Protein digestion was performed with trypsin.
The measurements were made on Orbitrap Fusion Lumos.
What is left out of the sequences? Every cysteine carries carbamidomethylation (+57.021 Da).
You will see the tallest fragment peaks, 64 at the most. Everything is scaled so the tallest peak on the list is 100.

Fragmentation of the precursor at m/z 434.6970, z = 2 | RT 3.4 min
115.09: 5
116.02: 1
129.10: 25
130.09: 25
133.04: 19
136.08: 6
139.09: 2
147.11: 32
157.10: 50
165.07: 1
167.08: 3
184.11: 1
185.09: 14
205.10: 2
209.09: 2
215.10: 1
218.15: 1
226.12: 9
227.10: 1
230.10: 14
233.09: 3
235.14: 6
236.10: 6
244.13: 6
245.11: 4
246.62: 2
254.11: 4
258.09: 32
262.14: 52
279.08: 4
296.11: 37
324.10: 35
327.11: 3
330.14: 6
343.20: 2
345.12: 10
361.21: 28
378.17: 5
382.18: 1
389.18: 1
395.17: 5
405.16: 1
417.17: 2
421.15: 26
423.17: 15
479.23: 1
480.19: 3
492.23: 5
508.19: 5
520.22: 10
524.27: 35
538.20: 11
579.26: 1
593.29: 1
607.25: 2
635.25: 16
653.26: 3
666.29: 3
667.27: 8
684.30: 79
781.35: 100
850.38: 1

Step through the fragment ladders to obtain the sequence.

The precursor has m/z 434.6970 and charge 2+, which gives a neutral mass of 867.379 Da.

The y ions, taken from the C-terminus, build up from water plus a proton (19.018):
y1 147.11: +128.09 = K
y2 262.14: +115.03 = D
y3 361.21: +99.07 = V
y4 524.27: +163.06 = Y
y5 684.30: +160.03 = C(+57.02)
y6 781.35: +97.05 = P
MH+ minus the last y ion: 87.04 = S

b series, reading in from the N-terminus, initial value a proton (1.007):
b2 185.09: +184.08 = a gap that could be P + S
b3 345.12: +160.03 = C(+57.02)
b4 508.19: +163.07 = Y
b5 607.25: +99.06 = V
Last b ion to whole peptide (MH+, less water): 243.13 = a gap that could be D + K, or R + S

The matched peptide reads SPCYVDK and has a calculated mass of 867.380 Da.

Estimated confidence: near certain
Peak assignments:
- 147.11: y1
- 262.14: y2
- 361.21: y3
- 524.27: y4
- 684.30: y5
- 781.35: y6
- 185.09: b2
- 345.12: b3
- 508.19: b4
- 607.25: b5
- 129.10: y1-H2O
- 130.09: y1-NH3
- 244.13: y2-H2O
- 245.11: y2-NH3
- 343.20: y3-H2O
- 666.29: y5-H2O
- 667.27: y5-NH3
- 382.18: y6-H2O++
- 167.08: b2-H2O
- 327.11: b3-H2O
- 157.10: a2
- 579.26: a5
- 215.10: int VD
- 230.10: int PC-CO
- 258.09: int PC
- 296.11: int CY-CO
- 324.10: int CY
- 378.17: int YVD
- 421.15: int PCY
- 423.17: int CYV
- 520.22: int PCYV
- 538.20: int CYVD
- 635.25: int PCYVD
- 133.04: immonium C(cam)
- 136.08: immonium Y